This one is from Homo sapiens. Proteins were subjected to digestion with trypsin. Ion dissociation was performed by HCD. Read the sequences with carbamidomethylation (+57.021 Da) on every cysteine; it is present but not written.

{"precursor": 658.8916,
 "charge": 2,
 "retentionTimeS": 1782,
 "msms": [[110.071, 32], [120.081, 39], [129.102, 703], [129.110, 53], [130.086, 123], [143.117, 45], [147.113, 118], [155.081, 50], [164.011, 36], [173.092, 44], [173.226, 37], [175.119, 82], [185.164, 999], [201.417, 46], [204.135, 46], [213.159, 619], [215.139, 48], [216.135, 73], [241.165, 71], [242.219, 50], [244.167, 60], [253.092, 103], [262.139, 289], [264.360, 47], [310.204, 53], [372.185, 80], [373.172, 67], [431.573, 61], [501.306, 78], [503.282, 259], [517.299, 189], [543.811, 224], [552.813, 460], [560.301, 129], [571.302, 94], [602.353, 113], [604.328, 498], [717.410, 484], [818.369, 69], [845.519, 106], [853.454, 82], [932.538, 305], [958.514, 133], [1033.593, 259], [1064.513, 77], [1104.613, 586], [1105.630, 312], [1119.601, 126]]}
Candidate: LVATSKITLQDK - 99%
Formula: C58H105N15O19 | Monoisotopic mass: 1315.7711 Da | Precursor error: -1.9 ppm | Intensity explained: 77% | From protein: Sorting nexin-9 (SNX9, Q9Y5X1) | Organism: Homo sapiens
What each peak is: 147.113 is y(1); 262.139 is y(2); 503.282 is y(4); 604.328 is y(5); 717.410 is y(6); 845.519 is y(7); 932.538 is y(8); 1033.593 is y(9); 517.299 is y(9)^2+; 1104.613 is y(10); 552.813 is y(10)^2+; 602.353 is y(11)^2+; 213.159 is b(2); 129.102 is y(1)-H2O; 130.086 is y(1)-NH3; 372.185 is y(3)-H2O; 373.172 is y(3)-NH3; 543.811 is y(10)-H2O^2+; 185.164 is a(2); 155.081 is internal-AT-H2O; 173.092 is internal-AT; 215.139 is internal-IT; 216.135 is internal-SK